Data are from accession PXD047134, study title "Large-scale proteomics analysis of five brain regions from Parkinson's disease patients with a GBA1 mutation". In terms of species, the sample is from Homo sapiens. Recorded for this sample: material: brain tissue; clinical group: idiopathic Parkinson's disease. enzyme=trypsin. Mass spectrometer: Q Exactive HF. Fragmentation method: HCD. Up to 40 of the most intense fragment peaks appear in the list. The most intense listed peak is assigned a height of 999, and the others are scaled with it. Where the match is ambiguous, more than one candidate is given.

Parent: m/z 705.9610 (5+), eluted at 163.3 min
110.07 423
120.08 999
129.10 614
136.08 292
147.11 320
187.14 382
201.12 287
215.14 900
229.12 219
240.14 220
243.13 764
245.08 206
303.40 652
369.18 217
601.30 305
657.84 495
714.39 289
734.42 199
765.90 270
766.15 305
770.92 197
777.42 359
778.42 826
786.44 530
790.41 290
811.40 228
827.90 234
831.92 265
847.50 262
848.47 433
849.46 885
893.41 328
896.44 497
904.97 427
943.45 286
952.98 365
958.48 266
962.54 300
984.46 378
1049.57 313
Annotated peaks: y1 at 147.11 | y9 at 958.48 | y11++ at 601.30 | y12++ at 657.84 | y13++ at 714.39 | y14++ at 770.92 | b4 at 369.18 | b16++ at 827.90 | b17++ at 893.41 | y1-H2O at 129.10 | b19-H2O++ at 984.46 | a3 at 240.14 | immonium H at 110.07
Likeliest peptide: [Gln->pyro-Glu]-QGVTPLHLASQEGHTDMVTLLLDKGANIHMSTK [0.90]
Modified residues: cyclisation to pyroglutamate on the N-terminus
Intensity explained: 27%
Protein: Ankyrin-2 (ANK2, Q01484)
Species: Homo sapiens